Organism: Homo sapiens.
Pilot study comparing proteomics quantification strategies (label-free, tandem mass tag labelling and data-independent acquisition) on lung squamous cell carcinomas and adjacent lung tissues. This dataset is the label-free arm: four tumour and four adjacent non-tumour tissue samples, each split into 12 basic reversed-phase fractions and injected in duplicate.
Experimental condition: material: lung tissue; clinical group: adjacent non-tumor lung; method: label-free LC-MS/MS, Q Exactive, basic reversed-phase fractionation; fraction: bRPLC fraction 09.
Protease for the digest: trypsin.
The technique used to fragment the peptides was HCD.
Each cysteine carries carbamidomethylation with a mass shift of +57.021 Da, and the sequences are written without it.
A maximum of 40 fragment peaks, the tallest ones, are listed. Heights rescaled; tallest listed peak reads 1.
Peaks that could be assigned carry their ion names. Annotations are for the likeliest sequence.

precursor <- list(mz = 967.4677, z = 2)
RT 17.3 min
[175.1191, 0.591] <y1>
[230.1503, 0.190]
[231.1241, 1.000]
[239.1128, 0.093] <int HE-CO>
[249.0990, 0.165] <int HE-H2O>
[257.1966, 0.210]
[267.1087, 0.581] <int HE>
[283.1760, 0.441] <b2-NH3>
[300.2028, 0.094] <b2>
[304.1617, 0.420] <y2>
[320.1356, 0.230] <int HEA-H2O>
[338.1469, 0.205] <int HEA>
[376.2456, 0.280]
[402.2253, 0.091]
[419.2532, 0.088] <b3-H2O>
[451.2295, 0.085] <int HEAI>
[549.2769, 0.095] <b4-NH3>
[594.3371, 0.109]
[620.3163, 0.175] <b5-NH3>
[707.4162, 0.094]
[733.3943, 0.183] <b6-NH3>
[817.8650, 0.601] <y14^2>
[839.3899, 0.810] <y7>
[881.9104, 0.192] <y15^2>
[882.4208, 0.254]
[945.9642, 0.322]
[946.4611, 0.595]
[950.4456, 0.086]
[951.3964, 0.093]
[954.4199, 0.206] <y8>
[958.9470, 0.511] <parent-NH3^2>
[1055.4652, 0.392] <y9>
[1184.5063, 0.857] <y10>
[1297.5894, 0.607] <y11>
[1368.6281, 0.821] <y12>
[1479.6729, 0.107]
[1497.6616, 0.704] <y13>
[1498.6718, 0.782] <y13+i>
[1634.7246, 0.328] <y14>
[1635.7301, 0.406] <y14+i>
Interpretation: (carb)-KKHEAIETDTAAYEER, 99%
Elemental formula: C81H128N24O31
Monoisotopic mass: 1932.9177 Da
Mass error: +1.6 ppm
Intensity explained: 76%
Bond coverage: 11 of 15
Protein: Spectrin beta chain, erythrocytic (SPTB, P11277)
Residues: 462-477
Species: Homo sapiens
Measured neutral mass: 1932.921 Da
Order not fixed by the main ion series: T10-E14